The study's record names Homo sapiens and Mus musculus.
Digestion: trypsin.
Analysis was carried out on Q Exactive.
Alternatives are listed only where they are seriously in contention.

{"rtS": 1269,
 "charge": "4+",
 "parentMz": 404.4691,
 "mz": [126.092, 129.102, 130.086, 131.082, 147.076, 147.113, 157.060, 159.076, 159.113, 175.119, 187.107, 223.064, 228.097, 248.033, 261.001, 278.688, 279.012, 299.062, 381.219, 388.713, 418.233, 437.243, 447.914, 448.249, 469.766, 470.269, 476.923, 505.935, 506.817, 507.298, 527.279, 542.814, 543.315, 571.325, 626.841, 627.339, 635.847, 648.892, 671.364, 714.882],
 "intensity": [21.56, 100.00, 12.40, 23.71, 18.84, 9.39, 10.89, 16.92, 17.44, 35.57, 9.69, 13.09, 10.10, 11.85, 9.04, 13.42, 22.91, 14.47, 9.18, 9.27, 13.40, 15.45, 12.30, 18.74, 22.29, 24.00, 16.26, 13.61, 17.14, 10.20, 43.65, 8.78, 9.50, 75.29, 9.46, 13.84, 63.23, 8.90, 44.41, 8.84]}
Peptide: VSSAEGAAKEEPKRR
Estimated confidence: firm
Next best: none
PTMs: none | Intensity explained: 51% | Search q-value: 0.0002 | Organism: Homo sapiens | Order taken from the database: A8-E11, P12-R14
Matched peaks:
ion	m/z
y1	175.119
y4^2	278.688
y8^2	507.298
y9^2	542.814
y10^2	571.325
y10^3	381.219
y11^2	635.847
y12^2	671.364
y12^3	447.914
y13^2	714.882
y13^3	476.923
y14^3	505.935
b2	187.107
y11-H2O^2	626.841
y11-NH3^2	627.339
a2	159.113
SA-CO internal	131.082
SA internal	159.076
y12^3 isotope	448.249
y9^2 isotope	543.315